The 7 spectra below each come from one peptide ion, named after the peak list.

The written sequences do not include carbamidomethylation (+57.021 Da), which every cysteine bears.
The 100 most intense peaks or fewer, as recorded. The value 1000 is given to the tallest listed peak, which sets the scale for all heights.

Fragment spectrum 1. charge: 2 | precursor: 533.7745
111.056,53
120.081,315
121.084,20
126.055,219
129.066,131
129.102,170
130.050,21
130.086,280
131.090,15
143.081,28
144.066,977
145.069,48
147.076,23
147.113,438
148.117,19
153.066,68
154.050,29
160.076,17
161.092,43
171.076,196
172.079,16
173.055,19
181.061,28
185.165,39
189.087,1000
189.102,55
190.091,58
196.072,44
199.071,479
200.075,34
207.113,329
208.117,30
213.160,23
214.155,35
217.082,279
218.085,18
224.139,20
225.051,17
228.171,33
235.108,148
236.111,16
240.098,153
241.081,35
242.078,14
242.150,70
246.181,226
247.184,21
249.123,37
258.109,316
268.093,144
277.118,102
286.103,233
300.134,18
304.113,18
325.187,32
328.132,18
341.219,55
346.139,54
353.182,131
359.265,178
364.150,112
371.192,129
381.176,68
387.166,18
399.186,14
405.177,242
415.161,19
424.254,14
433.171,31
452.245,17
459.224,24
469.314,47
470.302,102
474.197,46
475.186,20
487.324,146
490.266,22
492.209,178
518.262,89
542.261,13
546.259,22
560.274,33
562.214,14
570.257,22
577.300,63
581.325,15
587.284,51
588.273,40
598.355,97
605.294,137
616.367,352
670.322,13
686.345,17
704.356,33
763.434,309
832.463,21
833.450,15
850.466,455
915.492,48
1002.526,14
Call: DTSFEQLVK, probability 99%
Modifications: none
Annotation:
120.081  immonium F
121.084  immonium F 13C
129.102  y1-H2O
130.086  y1-NH3
131.090  y1-NH3 13C
147.113  y1
148.117  y1 13C
185.165  int LV-CO
189.087  a2
190.091  a2 13C
199.071  b2-H2O
200.075  b2-H2O 13C
207.113  int SF-CO
208.117  int SF-CO 13C
213.160  int LV
214.155  int QL-CO
217.082  b2
218.085  b2 13C
228.171  y2-H2O
235.108  int SF
236.111  int SF 13C
240.098  int EQ-H2O
242.150  int QL
246.181  y2
247.184  y2 13C
249.123  int FE-CO
258.109  int EQ
277.118  int FE
286.103  b3-H2O
304.113  b3
341.219  int QLV
346.139  int SFE-H2O
353.182  int EQL-H2O
359.265  y3
364.150  int SFE
371.192  int EQL
387.166  int FEQ-H2O
405.177  int FEQ
433.171  b4-H2O
469.314  y4-H2O
470.302  y4-NH3
487.324  y4
492.209  int SFEQ
518.262  int FEQL
562.214  b5-H2O
598.355  y5-H2O
616.367  y5
763.434  y6
832.463  y7-H2O
850.466  y7

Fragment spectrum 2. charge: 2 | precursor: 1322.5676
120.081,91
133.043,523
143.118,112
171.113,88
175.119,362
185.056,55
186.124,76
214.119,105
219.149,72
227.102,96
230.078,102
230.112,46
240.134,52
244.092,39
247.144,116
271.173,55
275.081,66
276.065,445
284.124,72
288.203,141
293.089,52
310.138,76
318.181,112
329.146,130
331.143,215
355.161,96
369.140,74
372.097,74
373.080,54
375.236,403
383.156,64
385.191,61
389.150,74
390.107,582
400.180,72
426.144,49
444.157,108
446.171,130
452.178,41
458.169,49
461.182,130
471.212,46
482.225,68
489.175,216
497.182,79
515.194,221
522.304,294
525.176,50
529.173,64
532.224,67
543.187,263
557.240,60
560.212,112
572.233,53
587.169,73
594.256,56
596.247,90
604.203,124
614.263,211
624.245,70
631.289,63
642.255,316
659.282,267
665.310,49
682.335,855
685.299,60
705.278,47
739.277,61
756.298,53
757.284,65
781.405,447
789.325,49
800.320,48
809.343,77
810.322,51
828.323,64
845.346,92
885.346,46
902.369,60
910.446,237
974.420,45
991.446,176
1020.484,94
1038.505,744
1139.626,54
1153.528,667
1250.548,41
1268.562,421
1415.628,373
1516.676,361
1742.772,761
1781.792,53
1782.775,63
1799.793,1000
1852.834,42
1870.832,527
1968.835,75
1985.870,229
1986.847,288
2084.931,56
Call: GLCDNVDAGPETFDDQEVCFSLR, probability 99%
Modifications: only the fixed ones
Annotation:
120.081  immonium F
133.043  immonium C(cam)
143.118  a2
171.113  b2
175.119  y1
186.124  int NV-CO
214.119  int NV
227.102  int PE
230.078  int DN
244.092  int DQ
276.065  int CD
284.124  int GPE
288.203  y2
329.146  int DNV
331.143  b3
355.161  int AGPE
375.236  y3
389.150  int LCD
390.107  int CDN
446.171  b4
489.175  int CDNV
522.304  y4
543.187  b5-NH3
560.212  b5
631.289  a6
642.255  b6-NH3
659.282  b6
665.310  y5-NH3
682.335  y5
705.278  int PETFDD
756.298  b7-H2O
757.284  b7-NH3
781.405  y6
828.323  b8-NH3
845.346  b8
885.346  b9-NH3
902.369  b9
910.446  y7
1038.505  y8
1153.528  y9
1250.548  y10-H2O
1268.562  y10
1415.628  y11
1516.676  y12
1742.772  y14
1781.792  y15-H2O
1782.775  y15-NH3
1799.793  y15
1852.834  y16-H2O
1870.832  y16
1968.835  y17-NH3
1985.870  y17
2084.931  y18

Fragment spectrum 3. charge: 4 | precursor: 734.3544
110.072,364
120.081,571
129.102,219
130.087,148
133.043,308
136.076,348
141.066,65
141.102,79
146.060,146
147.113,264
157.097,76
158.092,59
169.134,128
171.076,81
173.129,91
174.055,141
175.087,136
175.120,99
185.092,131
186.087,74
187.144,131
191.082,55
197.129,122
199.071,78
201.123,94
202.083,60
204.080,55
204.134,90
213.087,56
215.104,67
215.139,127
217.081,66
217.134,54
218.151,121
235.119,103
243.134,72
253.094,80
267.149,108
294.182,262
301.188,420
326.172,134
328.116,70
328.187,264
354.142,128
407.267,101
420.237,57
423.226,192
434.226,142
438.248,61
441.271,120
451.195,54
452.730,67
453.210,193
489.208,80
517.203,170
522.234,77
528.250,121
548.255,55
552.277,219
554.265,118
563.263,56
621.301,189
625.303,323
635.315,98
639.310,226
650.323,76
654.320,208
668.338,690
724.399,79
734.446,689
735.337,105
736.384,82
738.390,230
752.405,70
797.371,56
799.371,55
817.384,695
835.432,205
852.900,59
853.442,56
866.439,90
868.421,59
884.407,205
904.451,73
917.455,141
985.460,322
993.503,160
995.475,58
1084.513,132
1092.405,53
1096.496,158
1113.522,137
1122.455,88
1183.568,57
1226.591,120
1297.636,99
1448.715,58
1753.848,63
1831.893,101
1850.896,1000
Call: VTHDVSITCAPPVEMAIQTSEPHSEAK, probability 99%
Modifications: only the fixed ones
Annotation:
110.072  immonium H
129.102  y1-H2O
130.087  y1-NH3
133.043  immonium C(cam)
147.113  y1
173.129  a2
201.123  b2
218.151  y2
294.182  int PPV
326.172  int PVE
354.142  int THD
423.226  int PPVE
434.226  y4
451.195  int SEPH
453.210  b4
522.234  int PHSEA
528.250  int PVEMA
548.255  y10-H2O^2
552.277  b5
554.265  y5-NH3
621.301  b6-H2O
625.303  int PPVEMA
639.310  b6
650.323  y6-H2O
668.338  y6
797.371  y7
835.432  b8-H2O
853.442  b8
868.421  y16-H2O^2
884.407  y8
985.460  y9
995.475  b9-H2O
1084.513  b10
1096.496  y10-NH3
1113.522  y10
1183.568  y22-NH3^2
1226.591  y11
1297.636  y12
1753.848  y16
1850.896  y17

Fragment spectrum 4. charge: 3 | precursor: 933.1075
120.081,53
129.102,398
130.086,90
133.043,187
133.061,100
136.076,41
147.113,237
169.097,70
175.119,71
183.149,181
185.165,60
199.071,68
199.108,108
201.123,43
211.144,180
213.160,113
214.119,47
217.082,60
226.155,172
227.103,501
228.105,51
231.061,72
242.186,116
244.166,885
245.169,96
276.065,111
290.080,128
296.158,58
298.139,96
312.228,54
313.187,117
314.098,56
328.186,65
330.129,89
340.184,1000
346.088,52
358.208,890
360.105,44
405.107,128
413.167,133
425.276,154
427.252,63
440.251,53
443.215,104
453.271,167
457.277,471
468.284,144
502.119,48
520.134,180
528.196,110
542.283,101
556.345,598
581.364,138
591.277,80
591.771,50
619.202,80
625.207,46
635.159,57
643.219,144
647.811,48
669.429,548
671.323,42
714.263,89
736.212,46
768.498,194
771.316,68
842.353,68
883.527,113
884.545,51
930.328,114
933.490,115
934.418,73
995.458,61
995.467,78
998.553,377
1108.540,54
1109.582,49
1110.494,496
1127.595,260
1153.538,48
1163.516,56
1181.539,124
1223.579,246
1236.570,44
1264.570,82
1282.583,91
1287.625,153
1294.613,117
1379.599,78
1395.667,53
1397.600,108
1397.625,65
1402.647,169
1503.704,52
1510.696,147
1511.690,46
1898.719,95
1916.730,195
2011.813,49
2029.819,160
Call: IPEIKPAEDDDATDCEDDVIVVNPK, probability 99%
Modifications: only the fixed ones
Annotation:
129.102  y1-H2O
130.086  y1-NH3
133.043  immonium C(cam)
147.113  y1
169.097  int PA
183.149  a2
185.165  int VI-CO
199.071  int TD-H2O
199.108  int PE-CO
211.144  b2
213.160  int VI
214.119  int VN
217.082  int TD
226.155  y2-H2O
227.103  int PE
228.105  int PE 13C
231.061  int DD
242.186  int IK
244.166  y2
245.169  y2 13C
276.065  int DC
290.080  int CE
298.139  int PAE
312.228  int VIV
313.187  int VVN
328.186  int DVI
330.129  int DDV
340.184  b3
346.088  int DDD
358.208  y3
360.105  int EDD
405.107  int DCE
413.167  int PAED
425.276  a4
427.252  int DVIV
440.251  y4-NH3
443.215  int DDVI
453.271  b4
457.277  y4
468.284  int PEIK
520.134  int DCED
528.196  int PAEDD
556.345  y5
581.364  b5
643.219  int PAEDDD
647.811  b12^2
669.429  y6
768.498  y7
883.527  y8
998.553  y9
1109.582  y10-H2O
1127.595  y10
1223.579  b11
1287.625  y11
1294.613  b12
1395.667  b13
1402.647  y12
1503.704  y13
1510.696  b14
1511.690  b14 13C
2011.813  b18-H2O
2029.819  b18

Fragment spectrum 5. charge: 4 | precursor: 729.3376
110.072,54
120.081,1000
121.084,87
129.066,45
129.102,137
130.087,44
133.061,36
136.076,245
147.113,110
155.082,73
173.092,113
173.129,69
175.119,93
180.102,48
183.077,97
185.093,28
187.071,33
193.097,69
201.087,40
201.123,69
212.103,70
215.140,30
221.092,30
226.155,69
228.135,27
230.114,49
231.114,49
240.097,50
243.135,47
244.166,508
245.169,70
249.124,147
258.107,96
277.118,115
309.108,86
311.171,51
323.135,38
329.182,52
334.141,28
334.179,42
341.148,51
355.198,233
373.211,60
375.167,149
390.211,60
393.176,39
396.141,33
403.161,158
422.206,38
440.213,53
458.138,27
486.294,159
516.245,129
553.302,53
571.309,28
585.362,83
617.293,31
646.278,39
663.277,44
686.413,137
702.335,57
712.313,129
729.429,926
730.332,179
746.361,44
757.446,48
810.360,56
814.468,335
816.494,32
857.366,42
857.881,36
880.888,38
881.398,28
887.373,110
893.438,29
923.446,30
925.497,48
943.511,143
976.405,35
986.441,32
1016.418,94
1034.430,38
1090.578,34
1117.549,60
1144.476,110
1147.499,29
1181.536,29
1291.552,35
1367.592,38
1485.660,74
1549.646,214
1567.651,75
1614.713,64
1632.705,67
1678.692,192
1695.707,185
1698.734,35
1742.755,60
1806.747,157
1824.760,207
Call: EAGYLM[+15.9949]PAHHGQGSDEQFEGATVIEPK, probability 99%
Modifications: oxidation on M6
Annotation:
110.072  immonium H
120.081  immonium F
121.084  immonium F 13C
129.066  int AG
129.102  y1-H2O
130.087  y1-NH3
136.076  immonium Y
147.113  y1
173.092  a2
173.129  int TV-CO
183.077  b2-H2O
187.071  int EG
193.097  int GY-CO
201.087  b2
201.123  int TV
215.140  int IE-CO
221.092  int GY
226.155  y2-H2O
230.114  a3
240.097  b3-H2O
243.135  int IE
244.166  y2
245.169  y2 13C
249.124  int FE-CO
258.107  b3
277.118  int FE
329.182  int GATV
334.141  int FEG
334.179  int GYL
355.198  y3-H2O
373.211  y3
375.167  b10^3
403.161  b4-H2O
486.294  y4
516.245  b5-H2O
585.362  y5
617.293  b6-CH4SO
646.278  b12-NH3^2
663.277  b6-H2O
686.413  y6
757.446  y7
810.360  b23^3
814.468  y8
925.497  y9-H2O
943.511  y9
986.441  b9
1090.578  y10
1291.552  b12-NH3
1549.646  b15-H2O
1567.651  b15
1632.705  b16-CH4SO
1678.692  b16-H2O
1806.747  b17-H2O
1824.760  b17

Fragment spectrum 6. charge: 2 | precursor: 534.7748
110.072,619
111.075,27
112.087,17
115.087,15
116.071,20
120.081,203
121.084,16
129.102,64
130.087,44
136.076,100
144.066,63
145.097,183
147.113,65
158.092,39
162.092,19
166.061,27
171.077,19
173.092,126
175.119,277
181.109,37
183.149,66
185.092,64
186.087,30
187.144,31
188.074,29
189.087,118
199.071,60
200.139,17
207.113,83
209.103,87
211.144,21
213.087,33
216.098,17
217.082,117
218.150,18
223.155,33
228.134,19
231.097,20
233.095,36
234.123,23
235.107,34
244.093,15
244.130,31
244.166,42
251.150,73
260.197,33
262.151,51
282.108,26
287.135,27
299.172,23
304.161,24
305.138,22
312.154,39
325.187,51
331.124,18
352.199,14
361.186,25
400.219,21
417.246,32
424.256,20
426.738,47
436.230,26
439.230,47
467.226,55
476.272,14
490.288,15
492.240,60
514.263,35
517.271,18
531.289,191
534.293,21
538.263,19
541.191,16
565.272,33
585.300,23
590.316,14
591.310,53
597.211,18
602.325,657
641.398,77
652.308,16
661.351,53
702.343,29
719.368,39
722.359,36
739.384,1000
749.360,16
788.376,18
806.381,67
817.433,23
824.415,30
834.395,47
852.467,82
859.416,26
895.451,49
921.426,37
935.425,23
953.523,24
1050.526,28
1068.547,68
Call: DTLHANLER, probability 99%
Modifications: none
Annotation:
110.072  immonium H
111.075  immonium H 13C
112.087  immonium R-NH3
158.092  y1-NH3
175.119  y1
181.109  int HA-CO
186.087  int AN
189.087  a2
199.071  b2-H2O
200.139  int NL-CO
209.103  int HA
217.082  b2
223.155  int LH-CO
228.134  int NL
251.150  int LH
287.135  y2-NH3
299.172  int ANL
304.161  y2
312.154  b3-H2O
352.199  int TLH
361.186  y6-H2O^2
400.219  y3-NH3
417.246  y3
426.738  y7^2
436.230  int LHAN
439.230  a4
467.226  b4
514.263  y4-NH3
531.289  y4
538.263  b5
585.300  y5-NH3
602.325  y5
652.308  b6
722.359  y6-NH3
739.384  y6
852.467  y7
953.523  y8
1068.547  precursor

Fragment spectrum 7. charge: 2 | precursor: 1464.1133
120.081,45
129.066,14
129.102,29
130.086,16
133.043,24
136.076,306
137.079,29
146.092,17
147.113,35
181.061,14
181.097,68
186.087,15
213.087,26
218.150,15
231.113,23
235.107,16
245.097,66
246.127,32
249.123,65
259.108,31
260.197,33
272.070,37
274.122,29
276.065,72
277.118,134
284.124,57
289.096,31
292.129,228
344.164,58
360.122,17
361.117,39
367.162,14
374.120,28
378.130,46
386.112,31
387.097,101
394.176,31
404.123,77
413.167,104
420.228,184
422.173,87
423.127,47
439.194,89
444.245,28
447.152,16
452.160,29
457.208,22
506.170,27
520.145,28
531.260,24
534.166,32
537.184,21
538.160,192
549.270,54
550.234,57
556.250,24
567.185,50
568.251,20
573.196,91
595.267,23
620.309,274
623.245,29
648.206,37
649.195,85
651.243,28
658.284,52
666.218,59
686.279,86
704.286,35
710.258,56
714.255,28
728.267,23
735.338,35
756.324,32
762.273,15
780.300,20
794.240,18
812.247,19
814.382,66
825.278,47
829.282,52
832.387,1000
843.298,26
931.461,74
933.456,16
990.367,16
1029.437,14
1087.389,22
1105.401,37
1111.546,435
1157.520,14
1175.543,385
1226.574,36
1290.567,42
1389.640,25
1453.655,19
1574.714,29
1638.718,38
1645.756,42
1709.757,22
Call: EFYQCDFDIAGQYDPM[+15.9949]VPDAECLK, probability 99%
Modifications: oxidation on M16
Annotation:
120.081  immonium F
129.066  int AG
129.102  y1-H2O
130.086  y1-NH3
133.043  immonium C(cam)
136.076  immonium Y
137.079  immonium Y 13C
147.113  y1
186.087  int GQ
213.087  int DP
245.097  int PM[+15.9949]
246.127  int CL-CO
249.123  a2
259.108  b2-H2O
260.197  y2
274.122  int CL
276.065  int CD
277.118  b2
284.124  int PDA
289.096  int QC
292.129  int YQ
344.164  int PM[+15.9949]V
360.122  int DPM[+15.9949]
361.117  int AEC
378.130  int DFD
404.123  int QCD
413.167  int PDAE
420.228  y3
422.173  b3-H2O
452.160  int YQC
531.260  y4-H2O
538.160  int CDFD
549.270  y4
550.234  b4-H2O
567.185  int YQCD
573.196  int PDAEC
620.309  y5
686.279  int PDAECL
710.258  b5-H2O
728.267  b5
735.338  y6
814.382  y7-H2O
832.387  y7
843.298  b6
931.461  y8
990.367  b7
1087.389  b8-H2O
1105.401  b8
1111.546  y10-CH4SO
1175.543  y10
1226.574  y11-CH4SO
1290.567  y11
1389.640  y12-CH4SO
1574.714  y14-CH4SO
1638.718  y14
1645.756  y15-CH4SO
1709.757  y15

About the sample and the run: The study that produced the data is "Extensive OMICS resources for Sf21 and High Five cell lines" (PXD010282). Organisms in this study: Spodoptera frugiperda and Trichoplusia ni. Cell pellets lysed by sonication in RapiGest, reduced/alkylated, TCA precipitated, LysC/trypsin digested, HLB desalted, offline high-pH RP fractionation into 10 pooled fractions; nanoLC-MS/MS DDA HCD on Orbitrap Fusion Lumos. Protease used: trypsin. Processing: isotope clusters collapsed and converted to charge 1; other peaks left as measured.